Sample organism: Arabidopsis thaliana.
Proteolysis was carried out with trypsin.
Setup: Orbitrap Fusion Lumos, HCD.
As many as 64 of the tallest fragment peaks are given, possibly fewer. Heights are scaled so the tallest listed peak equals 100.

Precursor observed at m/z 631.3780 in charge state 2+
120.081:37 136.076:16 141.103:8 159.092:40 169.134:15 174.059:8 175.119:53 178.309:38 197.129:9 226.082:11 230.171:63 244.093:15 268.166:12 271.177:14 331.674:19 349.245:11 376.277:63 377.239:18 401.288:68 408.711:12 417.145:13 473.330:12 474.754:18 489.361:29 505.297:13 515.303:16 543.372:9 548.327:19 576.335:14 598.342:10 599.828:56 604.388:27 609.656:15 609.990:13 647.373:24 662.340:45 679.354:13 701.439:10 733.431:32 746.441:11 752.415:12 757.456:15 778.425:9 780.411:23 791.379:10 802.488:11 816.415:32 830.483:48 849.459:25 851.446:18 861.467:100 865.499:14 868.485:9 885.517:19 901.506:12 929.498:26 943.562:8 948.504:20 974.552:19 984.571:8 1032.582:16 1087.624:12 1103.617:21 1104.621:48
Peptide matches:
1) (tmt)-FQAAVDILR	0.99
PTMs: a TMT 6/10/11-plex tag on the N-terminus
Molecular formula: C55[13C]4H97N14[15N]O15
Precursor mass error: +1.7 ppm
Bonds covered: 8 of 8
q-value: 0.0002
Fragment matches: 120.081 Imm-F, 175.119 y1, 230.171 intact tag, 271.177 y2-NH3, 349.245 a1, 377.239 b1, 401.288 y3, 505.297 b2, 576.335 b3, 647.373 b4, 746.441 b5, 757.456 y7, 861.467 b6, 868.485 y8-NH3, 885.517 y8, 974.552 b7